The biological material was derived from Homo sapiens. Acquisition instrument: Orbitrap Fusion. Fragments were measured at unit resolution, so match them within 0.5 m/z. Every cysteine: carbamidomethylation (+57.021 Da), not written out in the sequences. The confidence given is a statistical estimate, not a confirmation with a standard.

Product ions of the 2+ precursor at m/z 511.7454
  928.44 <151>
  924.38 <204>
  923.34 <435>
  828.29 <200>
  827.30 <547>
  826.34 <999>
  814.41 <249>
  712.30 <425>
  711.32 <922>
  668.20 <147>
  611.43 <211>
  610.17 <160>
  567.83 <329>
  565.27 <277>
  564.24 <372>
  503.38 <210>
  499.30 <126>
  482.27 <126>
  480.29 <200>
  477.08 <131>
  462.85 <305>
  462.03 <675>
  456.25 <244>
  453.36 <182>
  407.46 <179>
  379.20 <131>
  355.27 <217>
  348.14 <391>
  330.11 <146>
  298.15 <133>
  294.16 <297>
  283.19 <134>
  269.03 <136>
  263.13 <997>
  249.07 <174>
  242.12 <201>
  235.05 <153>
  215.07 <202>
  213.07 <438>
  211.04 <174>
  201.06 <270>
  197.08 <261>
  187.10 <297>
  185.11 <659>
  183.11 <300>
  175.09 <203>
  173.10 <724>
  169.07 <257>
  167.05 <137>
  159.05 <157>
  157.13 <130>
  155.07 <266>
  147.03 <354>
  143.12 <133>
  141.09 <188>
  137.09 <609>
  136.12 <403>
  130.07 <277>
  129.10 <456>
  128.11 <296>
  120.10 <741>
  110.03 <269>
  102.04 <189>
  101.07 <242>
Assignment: VPDFSEYR(+10.01)
Match probability: 99%
Monoisotopic mass: 1021.4744 Da | Precursor error: +1.8 ppm | Matched intensity: 37% | Observed mass: 1021.476 Da
Matched peaks:
  928.44 <151> (n/a)
  924.38 <204> (y7 iso1)
  923.34 <435> (y7)
  828.29 <200> (n/a)
  827.30 <547> (y6 iso1)
  826.34 <999> (y6)
  814.41 <249> (n/a)
  712.30 <425> (y5 iso1)
  711.32 <922> (y5)
  668.20 <147> (n/a)
  611.43 <211> (n/a)
  610.17 <160> (n/a)
  567.83 <329> (n/a)
  565.27 <277> (n/a)
  564.24 <372> (y4)
  503.38 <210> (n/a)
  499.30 <126> (n/a)
  482.27 <126> (n/a)
  480.29 <200> (n/a)
  477.08 <131> (y3)
  462.85 <305> (n/a)
  462.03 <675> (n/a)
  456.25 <244> (n/a)
  453.36 <182> (n/a)
  407.46 <179> (n/a)
  379.20 <131> (n/a)
  355.27 <217> (n/a)
  348.14 <391> (y2)
  330.11 <146> (y2-H2O)
  298.15 <133> (n/a)
  294.16 <297> (b3-H2O)
  283.19 <134> (n/a)
  269.03 <136> (n/a)
  263.13 <997> (n/a)
  249.07 <174> (n/a)
  242.12 <201> (n/a)
  235.05 <153> (n/a)
  215.07 <202> (n/a)
  213.07 <438> (n/a)
  211.04 <174> (n/a)
  201.06 <270> (n/a)
  197.08 <261> (b2)
  187.10 <297> (n/a)
  185.11 <659> (y1)
  183.11 <300> (n/a)
  175.09 <203> (n/a)
  173.10 <724> (n/a)
  169.07 <257> (a2)
  167.05 <137> (y1-H2O)
  159.05 <157> (n/a)
  157.13 <130> (n/a)
  155.07 <266> (n/a)
  147.03 <354> (n/a)
  143.12 <133> (n/a)
  141.09 <188> (n/a)
  137.09 <609> (n/a)
  136.12 <403> (imm Y)
  130.07 <277> (n/a)
  129.10 <456> (n/a)
  128.11 <296> (n/a)
  120.10 <741> (imm F)
  110.03 <269> (n/a)
  102.04 <189> (n/a)
  101.07 <242> (n/a)